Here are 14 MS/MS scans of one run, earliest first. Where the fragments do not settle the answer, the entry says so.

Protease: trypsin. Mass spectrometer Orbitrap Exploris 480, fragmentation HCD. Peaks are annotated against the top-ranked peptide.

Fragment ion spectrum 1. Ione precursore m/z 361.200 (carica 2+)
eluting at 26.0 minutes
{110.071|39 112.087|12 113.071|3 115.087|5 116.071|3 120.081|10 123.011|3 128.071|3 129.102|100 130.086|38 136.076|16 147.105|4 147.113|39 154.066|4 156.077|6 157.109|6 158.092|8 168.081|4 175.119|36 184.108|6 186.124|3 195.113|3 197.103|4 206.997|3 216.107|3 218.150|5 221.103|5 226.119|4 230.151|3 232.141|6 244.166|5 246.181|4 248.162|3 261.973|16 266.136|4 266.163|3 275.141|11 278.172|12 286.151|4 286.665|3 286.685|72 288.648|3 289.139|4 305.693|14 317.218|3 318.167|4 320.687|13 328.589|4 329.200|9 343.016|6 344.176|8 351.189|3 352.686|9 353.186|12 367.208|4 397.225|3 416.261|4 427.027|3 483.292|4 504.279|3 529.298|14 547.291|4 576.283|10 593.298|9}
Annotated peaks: no assignments
Peptide matches: unassigned
Neutral mass: 720.385 Da

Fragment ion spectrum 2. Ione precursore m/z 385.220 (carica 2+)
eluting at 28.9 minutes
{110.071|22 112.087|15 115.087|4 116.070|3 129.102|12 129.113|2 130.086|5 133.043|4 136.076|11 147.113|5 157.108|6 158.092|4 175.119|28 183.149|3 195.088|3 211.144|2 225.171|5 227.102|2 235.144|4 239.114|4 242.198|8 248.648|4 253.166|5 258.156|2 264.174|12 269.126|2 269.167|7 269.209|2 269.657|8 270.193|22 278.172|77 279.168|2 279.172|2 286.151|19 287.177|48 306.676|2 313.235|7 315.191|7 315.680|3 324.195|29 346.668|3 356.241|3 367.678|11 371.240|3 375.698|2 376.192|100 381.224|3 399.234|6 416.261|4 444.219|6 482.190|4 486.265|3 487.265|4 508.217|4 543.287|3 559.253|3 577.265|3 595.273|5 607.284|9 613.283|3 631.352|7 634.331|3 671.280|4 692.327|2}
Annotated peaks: no assignments
Peptide matches: unknown
Neutral mass: 768.425 Da

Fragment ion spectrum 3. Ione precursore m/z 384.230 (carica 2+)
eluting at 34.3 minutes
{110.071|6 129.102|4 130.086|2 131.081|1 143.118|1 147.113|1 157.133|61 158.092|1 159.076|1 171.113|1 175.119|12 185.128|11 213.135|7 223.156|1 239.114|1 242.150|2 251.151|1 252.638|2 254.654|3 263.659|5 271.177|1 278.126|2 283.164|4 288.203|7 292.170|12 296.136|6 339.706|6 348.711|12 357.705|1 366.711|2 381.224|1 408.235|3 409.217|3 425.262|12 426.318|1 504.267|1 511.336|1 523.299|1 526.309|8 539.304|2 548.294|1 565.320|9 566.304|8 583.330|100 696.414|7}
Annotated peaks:
175.119 y1
288.203 y2
425.262 y3
526.309 y4
263.659 y4(2+)
583.330 y5
292.170 y5(2+)
696.414 y6
348.711 y6(2+)
185.128 b2
242.150 b3
158.092 y1-NH3
271.177 y2-NH3
408.235 y3-NH3
254.654 y4-H2O(2+)
565.320 y5-H2O
566.304 y5-NH3
283.164 y5-H2O(2+)
339.706 y6-H2O(2+)
157.133 a2
131.081 GT-CO internal
143.118 LG-CO internal
159.076 GT internal
171.113 LG internal
223.156 HI-CO internal
239.114 TH internal
251.151 HI internal
278.126 GTH-H2O internal
296.136 GTH internal
409.217 LGTH internal
110.071 Imm-H
Peptide matches:
  ALGTHIR 98%
Molecular formula: C33H58N12O9 | Neutral mass: 766.445 Da

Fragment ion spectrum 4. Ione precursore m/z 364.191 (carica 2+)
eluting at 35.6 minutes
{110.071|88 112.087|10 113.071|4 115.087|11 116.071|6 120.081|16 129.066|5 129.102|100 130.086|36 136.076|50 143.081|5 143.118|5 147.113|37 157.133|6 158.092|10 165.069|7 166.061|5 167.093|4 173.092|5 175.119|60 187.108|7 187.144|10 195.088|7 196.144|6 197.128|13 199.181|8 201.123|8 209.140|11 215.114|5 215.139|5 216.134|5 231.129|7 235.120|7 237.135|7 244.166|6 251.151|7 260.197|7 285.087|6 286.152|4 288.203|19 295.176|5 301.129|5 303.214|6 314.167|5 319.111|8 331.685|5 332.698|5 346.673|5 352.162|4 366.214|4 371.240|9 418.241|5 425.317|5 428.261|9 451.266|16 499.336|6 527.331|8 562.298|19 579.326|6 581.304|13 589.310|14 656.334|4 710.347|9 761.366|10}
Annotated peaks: no assignments
Peptide matches: unknown
Neutral mass: 726.367 Da

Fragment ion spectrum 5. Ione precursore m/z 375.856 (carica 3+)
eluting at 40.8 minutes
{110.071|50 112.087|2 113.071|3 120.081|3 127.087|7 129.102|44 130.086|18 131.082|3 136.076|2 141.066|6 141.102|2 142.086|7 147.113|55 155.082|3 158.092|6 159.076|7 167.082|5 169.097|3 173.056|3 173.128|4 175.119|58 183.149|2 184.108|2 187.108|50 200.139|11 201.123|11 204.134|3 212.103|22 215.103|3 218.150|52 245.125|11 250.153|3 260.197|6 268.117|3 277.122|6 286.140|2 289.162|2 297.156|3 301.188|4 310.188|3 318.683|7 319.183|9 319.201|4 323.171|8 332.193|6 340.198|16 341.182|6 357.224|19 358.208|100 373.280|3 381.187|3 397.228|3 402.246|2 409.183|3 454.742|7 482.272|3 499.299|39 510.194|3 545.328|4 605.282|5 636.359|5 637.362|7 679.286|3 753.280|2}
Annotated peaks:
147.113 y1
260.197 y2
373.280 y3
545.328 y5
510.194 b5
753.280 b8
129.102 y1-H2O
130.086 y1-NH3
110.071 Imm-H
Peptide matches:
  AEHDGAGDILK 75%
Neutral mass: 1124.546 Da

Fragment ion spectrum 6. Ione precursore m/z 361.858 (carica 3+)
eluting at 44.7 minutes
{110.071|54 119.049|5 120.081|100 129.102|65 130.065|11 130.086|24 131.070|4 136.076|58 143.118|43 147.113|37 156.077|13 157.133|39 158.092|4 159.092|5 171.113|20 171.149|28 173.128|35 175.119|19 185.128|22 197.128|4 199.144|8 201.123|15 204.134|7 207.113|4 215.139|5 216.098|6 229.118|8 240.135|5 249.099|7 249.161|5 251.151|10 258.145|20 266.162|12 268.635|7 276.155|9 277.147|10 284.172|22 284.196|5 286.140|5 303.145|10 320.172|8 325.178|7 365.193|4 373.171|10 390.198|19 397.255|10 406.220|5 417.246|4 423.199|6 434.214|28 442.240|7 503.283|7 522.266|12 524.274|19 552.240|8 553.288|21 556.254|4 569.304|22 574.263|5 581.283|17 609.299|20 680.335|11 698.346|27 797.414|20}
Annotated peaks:
147.113 y1
276.155 y2
390.198 y3
503.283 y4
320.172 b2
434.214 b3
581.283 b4
129.102 y1-H2O
130.086 y1-NH3
258.145 y2-H2O
373.171 y3-NH3
303.145 b2-NH3
406.220 a3
553.288 a4
120.081 Imm-F
136.076 Imm-Y
Peptide matches:
  YRNFLNEK 98%
Molecular formula: C49H74N14O14 | Neutral mass: 1082.552 Da

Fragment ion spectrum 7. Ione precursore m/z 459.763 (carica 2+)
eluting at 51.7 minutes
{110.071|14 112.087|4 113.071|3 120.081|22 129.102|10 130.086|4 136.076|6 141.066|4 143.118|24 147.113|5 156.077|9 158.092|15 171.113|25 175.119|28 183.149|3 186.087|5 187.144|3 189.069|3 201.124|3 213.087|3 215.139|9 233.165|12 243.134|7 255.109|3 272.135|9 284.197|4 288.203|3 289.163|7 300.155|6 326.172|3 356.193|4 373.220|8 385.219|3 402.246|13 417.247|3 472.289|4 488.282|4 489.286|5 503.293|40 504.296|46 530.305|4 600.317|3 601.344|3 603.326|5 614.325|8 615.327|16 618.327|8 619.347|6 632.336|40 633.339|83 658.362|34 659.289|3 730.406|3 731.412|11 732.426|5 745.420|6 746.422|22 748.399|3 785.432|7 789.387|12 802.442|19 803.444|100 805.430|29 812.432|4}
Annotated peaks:
175.119 y1
402.246 y4
530.305 y5
601.344 y6
658.362 y7
805.430 y8
158.092 y1-NH3
385.219 y4-NH3
233.165 a2
356.193 QGIG internal
112.087 Imm-R-NH3
120.081 Imm-F
Peptide matches:
  IFGAQGIGR 85%
Molecular formula: C41H67N13O11 | Neutral mass: 917.511 Da

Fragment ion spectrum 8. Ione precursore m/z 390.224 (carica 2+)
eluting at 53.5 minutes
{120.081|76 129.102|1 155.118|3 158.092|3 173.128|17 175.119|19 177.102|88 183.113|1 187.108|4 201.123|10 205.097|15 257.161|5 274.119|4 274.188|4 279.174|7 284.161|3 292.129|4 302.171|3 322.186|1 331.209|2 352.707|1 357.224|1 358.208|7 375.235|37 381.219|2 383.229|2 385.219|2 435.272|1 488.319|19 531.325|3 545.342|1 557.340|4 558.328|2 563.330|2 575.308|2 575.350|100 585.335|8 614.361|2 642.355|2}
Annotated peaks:
175.119 y1
274.188 y2
375.235 y3
488.319 y4
575.350 y5
205.097 b2
292.129 b3
158.092 y1-NH3
257.161 y2-NH3
357.224 y3-H2O
358.208 y3-NH3
557.340 y5-H2O
558.328 y5-NH3
279.174 y5-H2O(2+)
352.707 y6-H2O(2+)
274.119 b3-H2O
177.102 a2
381.219 precursor-H2O(2+)
173.128 SI-CO internal
183.113 SI-H2O internal
201.123 SI internal
284.161 SIT-H2O internal
302.171 SIT internal
120.081 Imm-F
Peptide matches:
  GFSITVR 85%
Molecular formula: C35H58N10O10 | Neutral mass: 778.433 Da

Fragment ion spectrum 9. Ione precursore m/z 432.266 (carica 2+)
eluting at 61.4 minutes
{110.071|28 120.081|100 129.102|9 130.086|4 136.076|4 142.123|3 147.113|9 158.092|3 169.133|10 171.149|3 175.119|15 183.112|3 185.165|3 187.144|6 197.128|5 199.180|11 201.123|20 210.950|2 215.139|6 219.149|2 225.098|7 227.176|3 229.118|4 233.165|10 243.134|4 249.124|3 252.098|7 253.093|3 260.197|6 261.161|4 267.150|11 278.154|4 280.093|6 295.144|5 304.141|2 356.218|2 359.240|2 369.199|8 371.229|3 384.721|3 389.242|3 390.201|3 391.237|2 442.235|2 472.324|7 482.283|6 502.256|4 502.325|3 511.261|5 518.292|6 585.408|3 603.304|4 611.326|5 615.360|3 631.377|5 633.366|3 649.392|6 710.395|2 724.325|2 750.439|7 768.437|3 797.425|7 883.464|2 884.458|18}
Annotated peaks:
147.113 y1
260.197 y2
389.242 y3
502.325 y4
649.392 y5
750.439 y6
215.139 b2
129.102 y1-H2O
130.086 y1-NH3
371.229 y3-H2O
631.377 y5-H2O
197.128 b2-H2O
187.144 a2
356.218 IEL internal
390.201 FIE internal
120.081 Imm-F
Peptide matches:
  ITFIELK 98%
Molecular formula: C42H70N8O11 | Neutral mass: 862.517 Da

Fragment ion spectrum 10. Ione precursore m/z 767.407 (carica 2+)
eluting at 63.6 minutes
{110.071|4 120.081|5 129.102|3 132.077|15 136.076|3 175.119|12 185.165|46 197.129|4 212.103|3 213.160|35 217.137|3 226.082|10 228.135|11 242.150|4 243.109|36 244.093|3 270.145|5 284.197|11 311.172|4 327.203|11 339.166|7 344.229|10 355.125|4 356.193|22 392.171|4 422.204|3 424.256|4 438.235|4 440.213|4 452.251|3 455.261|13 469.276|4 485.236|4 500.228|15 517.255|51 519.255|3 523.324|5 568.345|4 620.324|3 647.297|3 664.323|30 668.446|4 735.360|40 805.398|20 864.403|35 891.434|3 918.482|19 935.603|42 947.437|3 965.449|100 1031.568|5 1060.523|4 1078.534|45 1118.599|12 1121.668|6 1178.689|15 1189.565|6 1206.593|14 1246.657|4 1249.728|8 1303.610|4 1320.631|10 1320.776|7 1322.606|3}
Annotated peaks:
175.119 y1
517.255 y4
664.323 y5
735.360 y6
864.403 y7
965.449 y8
1078.534 y9
1206.593 y10
1320.631 y11
213.160 b2
327.203 b3
455.261 b4
568.345 b5
500.228 y4-NH3
647.297 y5-NH3
947.437 y8-H2O
1060.523 y9-H2O
1189.565 y10-NH3
1303.610 y11-NH3
438.235 b4-NH3
185.165 a2
212.103 PN internal
228.135 LN internal
242.150 QL internal
243.109 NQ internal
356.193 LNQ internal
469.276 LNQL internal
120.081 Imm-F
Peptide matches:
  VLNQLTEAFPNMR as its M+1 isotope 90%
Molecular formula: C67H109N19O20S | Neutral mass: 1532.799 Da (M+1 peak)

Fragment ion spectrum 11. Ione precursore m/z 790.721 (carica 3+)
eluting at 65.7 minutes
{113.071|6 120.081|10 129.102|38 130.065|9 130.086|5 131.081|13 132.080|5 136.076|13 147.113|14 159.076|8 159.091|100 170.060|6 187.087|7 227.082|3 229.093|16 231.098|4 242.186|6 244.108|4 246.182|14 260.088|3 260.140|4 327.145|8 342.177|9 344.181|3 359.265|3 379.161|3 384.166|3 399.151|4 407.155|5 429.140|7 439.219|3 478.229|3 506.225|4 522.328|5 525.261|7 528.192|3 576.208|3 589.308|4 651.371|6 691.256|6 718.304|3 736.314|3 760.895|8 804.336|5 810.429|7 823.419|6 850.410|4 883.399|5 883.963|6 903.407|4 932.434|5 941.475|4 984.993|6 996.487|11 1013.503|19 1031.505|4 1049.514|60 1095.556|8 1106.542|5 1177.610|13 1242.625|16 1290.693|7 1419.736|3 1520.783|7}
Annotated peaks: no assignments
Peptide matches: unknown
Neutral mass: 2369.141 Da

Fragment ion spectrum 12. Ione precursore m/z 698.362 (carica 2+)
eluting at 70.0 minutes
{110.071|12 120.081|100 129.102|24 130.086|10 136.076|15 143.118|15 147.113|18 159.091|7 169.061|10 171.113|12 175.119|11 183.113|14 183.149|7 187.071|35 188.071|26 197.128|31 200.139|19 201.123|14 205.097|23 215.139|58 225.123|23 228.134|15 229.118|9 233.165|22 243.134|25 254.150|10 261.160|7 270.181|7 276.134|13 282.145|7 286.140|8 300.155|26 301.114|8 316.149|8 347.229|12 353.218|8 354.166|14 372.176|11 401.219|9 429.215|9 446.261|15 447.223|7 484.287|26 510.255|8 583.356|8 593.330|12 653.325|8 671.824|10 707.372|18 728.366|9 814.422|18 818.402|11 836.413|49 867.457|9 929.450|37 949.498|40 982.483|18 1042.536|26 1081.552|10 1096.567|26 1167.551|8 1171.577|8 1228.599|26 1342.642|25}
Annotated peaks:
147.113 y1
446.261 y4
593.330 y5
707.372 y6
836.413 y7
949.498 y8
1096.567 y9
187.071 b2
300.155 b3
447.223 b4
129.102 y1-H2O
130.086 y1-NH3
818.402 y7-H2O
169.061 b2-H2O
282.145 b3-H2O
429.215 b4-H2O
120.081 Imm-F
Peptide matches:
  EGLFIENFGLEK 99%
Molecular formula: C65H98N14O20 | Neutral mass: 1394.709 Da

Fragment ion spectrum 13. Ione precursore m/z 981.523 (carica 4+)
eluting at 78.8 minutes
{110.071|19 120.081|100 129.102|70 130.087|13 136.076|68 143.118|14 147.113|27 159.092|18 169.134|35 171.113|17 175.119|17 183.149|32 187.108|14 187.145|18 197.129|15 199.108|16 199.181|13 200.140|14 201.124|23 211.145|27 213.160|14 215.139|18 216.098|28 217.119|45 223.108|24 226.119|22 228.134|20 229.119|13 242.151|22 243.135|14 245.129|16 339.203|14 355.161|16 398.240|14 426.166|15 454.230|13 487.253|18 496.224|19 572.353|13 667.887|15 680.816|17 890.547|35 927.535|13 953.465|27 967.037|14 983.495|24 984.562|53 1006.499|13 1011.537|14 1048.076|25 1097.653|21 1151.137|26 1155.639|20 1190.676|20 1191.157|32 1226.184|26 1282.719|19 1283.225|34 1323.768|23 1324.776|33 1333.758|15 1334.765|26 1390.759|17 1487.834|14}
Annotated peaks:
147.113 y1
1487.834 y14
1048.076 y19(2+)
1190.676 y22(2+)
1226.184 y23(2+)
1282.719 y24(2+)
487.253 b5
129.102 y1-H2O
130.087 y1-NH3
159.092 y3-H2O(2+)
1323.768 y25-NH3(2+)
136.076 Imm-Y
1283.225 y24(2+)+i
Peptide matches:
  ATSNIC(cam)SNQGLNVLAATIYMVTLGKEGLKEVALQSTK 60%
Neutral mass: 3922.063 Da

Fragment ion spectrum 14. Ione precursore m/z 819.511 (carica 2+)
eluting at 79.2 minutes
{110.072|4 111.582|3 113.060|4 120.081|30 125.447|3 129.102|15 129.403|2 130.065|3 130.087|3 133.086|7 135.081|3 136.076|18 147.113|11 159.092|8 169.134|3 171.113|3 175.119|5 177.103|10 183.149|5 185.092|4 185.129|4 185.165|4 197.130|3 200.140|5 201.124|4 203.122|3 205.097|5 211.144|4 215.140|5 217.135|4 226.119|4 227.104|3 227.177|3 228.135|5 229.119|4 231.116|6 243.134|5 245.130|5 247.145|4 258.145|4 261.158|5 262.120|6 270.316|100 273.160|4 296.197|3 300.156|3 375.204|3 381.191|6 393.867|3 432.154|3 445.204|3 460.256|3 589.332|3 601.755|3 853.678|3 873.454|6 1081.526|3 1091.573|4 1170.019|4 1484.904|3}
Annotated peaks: no assignments
Peptide matches: no confident match
Neutral mass: 1637.007 Da